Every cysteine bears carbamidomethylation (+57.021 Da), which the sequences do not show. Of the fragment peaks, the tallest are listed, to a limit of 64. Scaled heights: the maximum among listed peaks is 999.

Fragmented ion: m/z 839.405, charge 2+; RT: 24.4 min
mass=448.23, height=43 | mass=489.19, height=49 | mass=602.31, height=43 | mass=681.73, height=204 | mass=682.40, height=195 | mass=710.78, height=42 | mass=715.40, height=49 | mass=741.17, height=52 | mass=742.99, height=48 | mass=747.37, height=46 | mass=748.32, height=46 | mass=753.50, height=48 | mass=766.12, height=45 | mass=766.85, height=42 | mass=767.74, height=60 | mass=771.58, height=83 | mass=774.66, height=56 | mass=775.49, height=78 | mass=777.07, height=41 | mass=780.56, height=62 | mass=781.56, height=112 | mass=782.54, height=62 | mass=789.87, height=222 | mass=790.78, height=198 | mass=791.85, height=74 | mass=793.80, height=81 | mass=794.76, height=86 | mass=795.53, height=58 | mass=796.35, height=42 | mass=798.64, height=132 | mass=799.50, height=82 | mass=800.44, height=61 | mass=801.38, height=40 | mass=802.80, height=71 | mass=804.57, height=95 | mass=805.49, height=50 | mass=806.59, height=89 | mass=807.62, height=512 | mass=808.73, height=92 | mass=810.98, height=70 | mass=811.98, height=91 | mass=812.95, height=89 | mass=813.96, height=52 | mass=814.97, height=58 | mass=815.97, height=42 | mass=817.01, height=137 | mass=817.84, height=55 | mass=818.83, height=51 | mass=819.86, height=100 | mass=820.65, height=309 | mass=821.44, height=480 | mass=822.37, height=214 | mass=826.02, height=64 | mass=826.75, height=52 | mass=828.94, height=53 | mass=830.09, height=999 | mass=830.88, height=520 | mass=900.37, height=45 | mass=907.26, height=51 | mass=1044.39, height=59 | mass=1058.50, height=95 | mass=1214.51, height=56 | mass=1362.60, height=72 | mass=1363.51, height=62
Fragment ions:
- y7, 771.58
- y8, 900.37
- y10, 1058.50
- y14^2+, 715.40
- b9, 907.26
- b10, 1044.39
- b12, 1214.51
- y7-H2O, 753.50
- b5-H2O, 489.19
- b6-H2O, 602.31
- prec-H2O^2+, 830.09
ID: (pyro)-QHNGSISAEHGIGLM(ox)K (90%)
Formula: C70H112N22O24S
Theoretical neutral mass: 1676.7941 Da
Share of listed intensity explained: 21%
Bond coverage: 6 of 15
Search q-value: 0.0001
Protein match: FAD-binding PCMH-type domain-containing protein (CHLRE_08g370550v5, A0A2K3DH85)
Position in protein: 543-558
Species: Chlamydomonas reinhardtii
Precursor neutral mass: 1676.795 Da
Residues the ladder does not order: Q1-H2, N3-I6, S7-A8, G11-I12, G13-K16

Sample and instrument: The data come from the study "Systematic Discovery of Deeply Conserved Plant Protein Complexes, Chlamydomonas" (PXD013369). Source species: Chlamydomonas reinhardtii. Sample details: run type: fraction series; material: whole cells; fraction: 50. The protease used was trypsin. How were the ions fragmented? By CID. Low-resolution MS/MS; allow 0.5 m/z on fragment masses.